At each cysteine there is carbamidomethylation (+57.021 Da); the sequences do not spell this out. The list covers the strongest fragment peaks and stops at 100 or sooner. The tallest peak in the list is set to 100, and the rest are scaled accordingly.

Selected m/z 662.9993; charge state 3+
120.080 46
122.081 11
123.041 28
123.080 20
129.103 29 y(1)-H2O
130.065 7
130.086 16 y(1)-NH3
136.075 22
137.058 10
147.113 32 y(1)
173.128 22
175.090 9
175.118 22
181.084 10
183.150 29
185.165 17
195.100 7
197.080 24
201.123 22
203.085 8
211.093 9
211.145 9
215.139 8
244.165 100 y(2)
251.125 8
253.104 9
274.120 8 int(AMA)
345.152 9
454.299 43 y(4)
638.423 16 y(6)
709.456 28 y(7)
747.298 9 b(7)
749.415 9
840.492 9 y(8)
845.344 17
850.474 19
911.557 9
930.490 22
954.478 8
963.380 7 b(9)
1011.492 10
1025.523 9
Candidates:
1. GTDECAIESIAMAAIPIPK, 0.90
Modifications: only the fixed ones
Molecular formula: C85H143N21O29S2
Calculated monoisotopic mass: 1985.9802 Da
Share of listed intensity explained: 39%
Source protein: Dipeptidyl peptidase 1 (Ctsc, P80067)
Protein positions: 443-461
Measured neutral mass: 1985.976 Da
Order not shown by the fragments: G1-I7, E8-S9, I10-A11, A14-I15, P16-I17

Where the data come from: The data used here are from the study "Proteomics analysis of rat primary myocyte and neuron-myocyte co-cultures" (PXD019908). The sample comes from Rattus norvegicus. Sample details: material: neonatal cardiomyocyte and sympathetic neuron co-culture cells; treatment: co-culture with sympathetic stellate neurons. The proteins underwent trypsin digestion. Run on Q Exactive.